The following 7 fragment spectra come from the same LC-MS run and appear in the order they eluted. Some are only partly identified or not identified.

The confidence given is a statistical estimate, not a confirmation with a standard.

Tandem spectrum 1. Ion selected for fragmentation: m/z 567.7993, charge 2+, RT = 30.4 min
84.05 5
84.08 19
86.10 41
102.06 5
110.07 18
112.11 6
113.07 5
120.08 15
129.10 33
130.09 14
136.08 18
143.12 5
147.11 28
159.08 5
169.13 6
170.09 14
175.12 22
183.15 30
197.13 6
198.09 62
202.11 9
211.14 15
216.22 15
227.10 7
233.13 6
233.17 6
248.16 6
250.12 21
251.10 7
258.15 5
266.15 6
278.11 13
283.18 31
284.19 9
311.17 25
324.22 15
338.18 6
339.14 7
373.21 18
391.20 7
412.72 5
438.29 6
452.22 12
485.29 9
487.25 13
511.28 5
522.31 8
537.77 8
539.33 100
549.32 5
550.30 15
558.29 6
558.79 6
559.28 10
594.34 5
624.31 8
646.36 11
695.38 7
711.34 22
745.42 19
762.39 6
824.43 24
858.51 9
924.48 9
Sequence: [+26.0157]-NGLLSHNPEK
Confidence: fairly high, 85%
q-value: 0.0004
Identified fragments:
y1: 147.11
y3: 373.21
y4: 487.25
y5: 624.31
y6: 711.34
y7: 824.43
y7^2+: 412.72
b2: 198.09
b3: 311.17
b5: 511.28
b7: 762.39
y1-H2O: 129.10
y1-NH3: 130.09
y2-H2O: 258.15
a1: 113.07
a2: 170.09
a3: 283.18
precursor-H2O^2+: 558.79
precursor-NH3^2+: 559.28
int(LSH): 338.18
int(SHN): 339.14
int(LSHN): 452.22
imm(E-H2O): 84.05
imm(K-NH3): 84.08
imm(L/I): 86.10
imm(E): 102.06
imm(H): 110.07

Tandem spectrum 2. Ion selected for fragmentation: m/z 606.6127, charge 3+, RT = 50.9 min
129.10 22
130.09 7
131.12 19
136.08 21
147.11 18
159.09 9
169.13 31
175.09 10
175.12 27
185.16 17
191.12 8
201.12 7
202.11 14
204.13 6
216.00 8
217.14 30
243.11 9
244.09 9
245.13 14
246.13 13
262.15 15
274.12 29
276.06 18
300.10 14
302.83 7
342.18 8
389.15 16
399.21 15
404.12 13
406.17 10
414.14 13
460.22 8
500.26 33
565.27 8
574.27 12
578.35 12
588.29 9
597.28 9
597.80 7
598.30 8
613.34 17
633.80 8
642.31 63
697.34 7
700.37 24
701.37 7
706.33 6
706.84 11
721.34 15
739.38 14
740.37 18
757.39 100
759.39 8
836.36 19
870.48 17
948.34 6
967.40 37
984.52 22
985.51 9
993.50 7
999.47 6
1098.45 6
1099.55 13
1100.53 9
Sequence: IC[+57.0215]DQW[+15.9949]DNLGSLTHSR
Confidence: medium, 75%
Identified fragments:
y1: 175.12
y2: 262.15
y3: 399.21
y4: 500.26
y5: 613.34
y6: 700.37
y7: 757.39
y8: 870.48
y9: 984.52
y10: 1099.55
b2: 274.12
b3: 389.15
b7: 948.34
y6-NH3^2+: 342.18
y7-H2O: 739.38
y7-NH3: 740.37
y11-H2O^2+: 642.31
y12-NH3^2+: 706.84
a2: 246.13
int(SL): 201.12
int(DQ): 244.09
int(C[+57.0215]D): 276.06
int(C[+57.0215]DQ): 404.12
imm(W): 159.09

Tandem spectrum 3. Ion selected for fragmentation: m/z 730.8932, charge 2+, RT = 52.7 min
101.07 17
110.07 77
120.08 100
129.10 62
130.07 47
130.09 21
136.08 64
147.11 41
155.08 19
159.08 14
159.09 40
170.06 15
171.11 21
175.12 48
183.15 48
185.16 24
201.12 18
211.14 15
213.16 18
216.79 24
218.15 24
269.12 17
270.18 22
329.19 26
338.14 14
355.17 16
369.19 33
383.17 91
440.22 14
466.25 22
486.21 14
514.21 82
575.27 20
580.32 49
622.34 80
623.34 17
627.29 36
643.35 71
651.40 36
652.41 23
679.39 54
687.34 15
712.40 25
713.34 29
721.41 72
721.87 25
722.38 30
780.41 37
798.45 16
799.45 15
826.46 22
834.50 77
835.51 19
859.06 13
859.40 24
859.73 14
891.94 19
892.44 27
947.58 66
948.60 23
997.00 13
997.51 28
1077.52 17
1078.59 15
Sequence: [+26.0157]-AGNNMLLVGVHGPR
Confidence: fairly high, 90%
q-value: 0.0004
Identified fragments:
y1: 175.12
y3: 329.19
y4: 466.25
y6: 622.34
y7: 721.41
y8: 834.50
y9: 947.58
b2: 155.08
b3: 269.12
b4: 383.17
b5: 514.21
b6: 627.29
a5: 486.21
precursor-NH3^2+: 722.38
int(LVG): 270.18
imm(H): 110.07

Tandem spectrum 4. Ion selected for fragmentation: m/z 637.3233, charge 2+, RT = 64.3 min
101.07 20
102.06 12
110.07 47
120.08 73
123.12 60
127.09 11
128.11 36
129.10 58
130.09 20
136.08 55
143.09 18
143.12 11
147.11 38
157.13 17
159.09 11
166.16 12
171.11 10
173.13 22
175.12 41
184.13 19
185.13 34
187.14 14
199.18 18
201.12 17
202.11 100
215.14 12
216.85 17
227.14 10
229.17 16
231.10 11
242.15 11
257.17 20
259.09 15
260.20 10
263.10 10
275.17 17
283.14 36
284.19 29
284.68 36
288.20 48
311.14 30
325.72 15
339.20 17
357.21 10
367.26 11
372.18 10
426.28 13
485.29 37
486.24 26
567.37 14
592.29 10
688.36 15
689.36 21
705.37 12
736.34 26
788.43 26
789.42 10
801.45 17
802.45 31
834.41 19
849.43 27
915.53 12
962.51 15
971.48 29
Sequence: [+42.0106]-IFHELTQTDK
Confidence: low, 45%
Identified fragments:
y1: 147.11
y5: 592.29
y6: 705.37
y7: 834.41
y8: 971.48
y8^2+: 486.24
y1-H2O: 129.10
y1-NH3: 130.09
y6-NH3: 688.36
a1: 128.11
a2: 275.17
imm(Q): 101.07
imm(E): 102.06
imm(H): 110.07
imm(F): 120.08

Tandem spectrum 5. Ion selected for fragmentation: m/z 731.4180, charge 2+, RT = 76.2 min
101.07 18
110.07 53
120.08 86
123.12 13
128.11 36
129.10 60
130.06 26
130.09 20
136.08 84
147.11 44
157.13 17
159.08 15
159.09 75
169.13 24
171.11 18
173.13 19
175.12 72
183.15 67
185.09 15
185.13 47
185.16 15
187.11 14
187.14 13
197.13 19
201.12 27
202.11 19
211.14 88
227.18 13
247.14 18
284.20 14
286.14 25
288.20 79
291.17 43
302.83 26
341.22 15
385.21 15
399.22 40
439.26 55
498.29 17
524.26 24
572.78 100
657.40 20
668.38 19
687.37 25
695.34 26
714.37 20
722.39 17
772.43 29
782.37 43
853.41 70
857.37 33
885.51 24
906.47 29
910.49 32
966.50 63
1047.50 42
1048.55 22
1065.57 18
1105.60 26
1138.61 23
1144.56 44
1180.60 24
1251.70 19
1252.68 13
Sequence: [+26.0157]-LALDIEITTYRK
Confidence: fairly high, 85%
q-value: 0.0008
Identified fragments:
y1: 147.11
y5: 668.38
y7: 910.49
y9: 1138.61
y10: 1251.70
b2: 211.14
b4: 439.26
y1-H2O: 129.10
y1-NH3: 130.09
a2: 183.15
imm(Y): 136.08

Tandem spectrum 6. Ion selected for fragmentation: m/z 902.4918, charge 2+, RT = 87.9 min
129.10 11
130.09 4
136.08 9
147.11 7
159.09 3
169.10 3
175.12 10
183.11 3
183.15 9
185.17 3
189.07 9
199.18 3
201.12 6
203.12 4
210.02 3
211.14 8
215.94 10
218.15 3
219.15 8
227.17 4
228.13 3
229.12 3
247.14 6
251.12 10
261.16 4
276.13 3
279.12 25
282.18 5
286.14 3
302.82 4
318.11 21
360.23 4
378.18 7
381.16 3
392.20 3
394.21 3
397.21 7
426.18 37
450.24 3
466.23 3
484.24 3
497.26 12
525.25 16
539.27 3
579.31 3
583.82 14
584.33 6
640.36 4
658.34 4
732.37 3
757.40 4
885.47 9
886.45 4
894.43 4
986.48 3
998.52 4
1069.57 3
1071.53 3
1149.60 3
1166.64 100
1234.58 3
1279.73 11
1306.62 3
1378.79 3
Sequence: FMFVIPALQVAHFQR
Confidence: high, 99%
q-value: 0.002
Identified fragments:
y1: 175.12
y3: 450.24
y5: 658.34
y6: 757.40
y7: 885.47
y9: 1069.57
y10: 1166.64
y10^2+: 583.82
y11: 1279.73
y11^2+: 640.36
y12: 1378.79
b2: 279.12
b3: 426.18
b4: 525.25
y10-NH3: 1149.60
a2: 251.12
a4: 497.26
int(PA): 169.10
int(IP-CO): 183.15
int(IP): 211.14
int(FV-CO): 219.15
int(QV): 228.13
int(FV): 247.14
int(FQ): 276.13
int(IPA): 282.18
int(FVI): 360.23
int(MFV): 378.18

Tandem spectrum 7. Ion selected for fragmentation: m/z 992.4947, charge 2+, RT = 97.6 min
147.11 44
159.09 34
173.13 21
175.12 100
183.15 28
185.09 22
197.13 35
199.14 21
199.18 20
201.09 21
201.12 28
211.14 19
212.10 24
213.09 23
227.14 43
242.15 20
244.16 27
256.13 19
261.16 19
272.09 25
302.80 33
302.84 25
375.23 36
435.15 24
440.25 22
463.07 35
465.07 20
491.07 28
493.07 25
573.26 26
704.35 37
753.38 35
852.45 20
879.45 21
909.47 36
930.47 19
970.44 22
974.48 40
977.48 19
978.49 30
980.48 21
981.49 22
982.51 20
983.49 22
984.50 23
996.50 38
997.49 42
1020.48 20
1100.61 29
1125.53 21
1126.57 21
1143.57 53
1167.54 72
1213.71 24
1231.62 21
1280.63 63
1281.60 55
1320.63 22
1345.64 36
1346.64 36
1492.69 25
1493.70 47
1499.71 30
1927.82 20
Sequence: [+42.0106]-ALYSNILGEENTYLWR
Confidence: very low, 35%
Identified fragments:
y1: 175.12
y6: 852.45
y7: 981.49
y9: 1167.54
y10: 1280.63
y14^2+: 879.45
b2: 227.14
b6: 704.35
b5-H2O: 573.26
b13-H2O: 1492.69
b13-NH3: 1493.70
a2: 199.14
precursor-H2O^2+: 983.49
imm(W): 159.09

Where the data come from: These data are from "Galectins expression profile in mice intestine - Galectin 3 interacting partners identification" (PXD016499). Origin (species): Mus musculus. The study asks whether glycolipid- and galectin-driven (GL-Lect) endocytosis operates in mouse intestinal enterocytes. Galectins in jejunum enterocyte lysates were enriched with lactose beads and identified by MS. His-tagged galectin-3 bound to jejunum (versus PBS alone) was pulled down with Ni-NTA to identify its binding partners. Conditions of this sample: strain: C57BL/6; material: jejunum enterocytes. The peptides result from digestion with trypsin. Fragmentation technique: HCD.